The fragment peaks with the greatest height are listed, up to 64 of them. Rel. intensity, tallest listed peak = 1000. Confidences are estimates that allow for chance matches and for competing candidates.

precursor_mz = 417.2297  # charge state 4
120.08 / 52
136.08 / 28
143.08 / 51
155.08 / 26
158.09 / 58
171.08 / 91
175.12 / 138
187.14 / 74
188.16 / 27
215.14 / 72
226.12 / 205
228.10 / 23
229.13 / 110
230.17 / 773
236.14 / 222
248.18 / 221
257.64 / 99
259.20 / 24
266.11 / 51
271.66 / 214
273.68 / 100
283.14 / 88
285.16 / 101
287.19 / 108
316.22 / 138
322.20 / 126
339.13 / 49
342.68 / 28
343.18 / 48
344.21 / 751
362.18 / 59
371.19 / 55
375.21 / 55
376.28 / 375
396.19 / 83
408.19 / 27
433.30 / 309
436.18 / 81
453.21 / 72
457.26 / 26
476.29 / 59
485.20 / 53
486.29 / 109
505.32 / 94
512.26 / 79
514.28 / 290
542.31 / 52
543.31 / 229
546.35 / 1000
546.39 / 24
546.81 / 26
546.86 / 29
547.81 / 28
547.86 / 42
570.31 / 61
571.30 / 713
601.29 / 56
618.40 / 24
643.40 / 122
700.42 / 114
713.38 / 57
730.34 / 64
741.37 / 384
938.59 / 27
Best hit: (tmt)-GGP(ox)GGP(ox)GPQGPP(ox)GK(tmt) - leaning, 75%
Identified fragments:
int(GP(ox)-CO): 143.08
int(GP): 155.08
int(GP(ox)): 171.08
int(PQ): 226.12
int(GP(ox)G): 228.10
intact tag: 230.17
a1: 259.20
y3²⁺: 273.68
int(GPQ): 283.14
b1: 287.19
a2: 316.22
y4²⁺: 322.20
b2: 344.21
y1: 376.28
int(P(ox)GPQ): 396.19
y2: 433.30
int(P(ox)GPQG): 453.21
b3: 457.26
a4: 486.29
b4: 514.28
a5: 543.31
y3: 546.35
b5: 571.30
y4: 643.40
y5: 700.42
a7: 713.38
b7: 741.37

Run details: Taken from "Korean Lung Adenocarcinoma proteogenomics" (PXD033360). Taxonomy: Homo sapiens. Conditions of this sample: material: lung tissue; clinical group: never-smoker lung adenocarcinoma without EGFR or ALK alteration; extract: tryptic peptides, high-pH reversed-phase fraction, global proteome; fraction: 12. Protease for the digest: trypsin. Measured on Q Exactive (HCD).